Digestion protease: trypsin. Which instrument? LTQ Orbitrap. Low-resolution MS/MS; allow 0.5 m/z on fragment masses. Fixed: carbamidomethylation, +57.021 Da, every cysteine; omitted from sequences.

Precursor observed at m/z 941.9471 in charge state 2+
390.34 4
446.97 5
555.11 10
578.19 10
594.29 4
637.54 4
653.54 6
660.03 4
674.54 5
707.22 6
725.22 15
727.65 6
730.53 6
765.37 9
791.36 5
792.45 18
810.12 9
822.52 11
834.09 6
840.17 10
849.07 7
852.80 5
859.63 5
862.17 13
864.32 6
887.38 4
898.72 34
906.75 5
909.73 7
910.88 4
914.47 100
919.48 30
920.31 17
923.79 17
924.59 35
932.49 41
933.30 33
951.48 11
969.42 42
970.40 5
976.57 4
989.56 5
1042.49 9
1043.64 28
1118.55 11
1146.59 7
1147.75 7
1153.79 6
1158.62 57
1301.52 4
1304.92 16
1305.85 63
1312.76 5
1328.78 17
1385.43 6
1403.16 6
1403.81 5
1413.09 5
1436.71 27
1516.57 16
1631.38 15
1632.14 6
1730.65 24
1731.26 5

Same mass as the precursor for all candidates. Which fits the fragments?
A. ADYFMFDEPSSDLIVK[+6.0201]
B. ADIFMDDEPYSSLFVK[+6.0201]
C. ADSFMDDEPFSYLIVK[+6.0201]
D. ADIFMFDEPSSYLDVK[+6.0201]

Final answer: D, ADIFMFDEPSSYLDVK[+6.0201].

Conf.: confident
Peak annotations: 578.19 -> b5 | 653.54 -> y11^2 | 707.22 -> b6-18 | 725.22 -> b6 | 730.53 -> y6 | 792.45 -> y13^2 | 822.52 -> b7-18 | 840.17 -> b7 or y14-18^2 | 849.07 -> y14^2 | 914.47 -> y8 | 932.49 -> p-18^2 | 951.48 -> b8-18 | 969.42 -> b8 | 970.40 -> b8 13C | 1043.64 -> y9 | 1158.62 -> y10 | 1305.85 -> y11 | 1385.43 -> b12-18 | 1403.81 -> b12 | 1436.71 -> y12 | 1516.57 -> b13 | 1730.65 -> b15